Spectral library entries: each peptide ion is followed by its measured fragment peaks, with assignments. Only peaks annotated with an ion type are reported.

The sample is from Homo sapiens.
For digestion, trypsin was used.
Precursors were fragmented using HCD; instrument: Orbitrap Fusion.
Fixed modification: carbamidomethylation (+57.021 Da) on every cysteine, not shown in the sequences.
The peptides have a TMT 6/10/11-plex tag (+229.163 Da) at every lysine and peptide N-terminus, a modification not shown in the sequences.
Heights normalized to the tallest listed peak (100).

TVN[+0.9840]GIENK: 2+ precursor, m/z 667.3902
(230.170 89%) cleaved tag
(303.222 13%) a1
(331.217 38%) b1
(376.275 18%) y1
(402.289 14%) a2
(412.277 4%) b2-H2O
(430.286 28%) b2
(490.318 22%) y2
(545.313 100%) b3
(602.334 6%) b4
(619.364 16%) y3
(658.385 5%) prec-H2O++
(687.428 5%) a5
(715.421 6%) b5
(732.448 5%) y4
(772.443 4%) y5-NH3
(789.467 84%) y5
(844.461 8%) b6
(887.465 6%) y6-NH3
(904.493 32%) y6
(958.515 6%) b7
(1003.570 12%) y7
ID confidence: 99%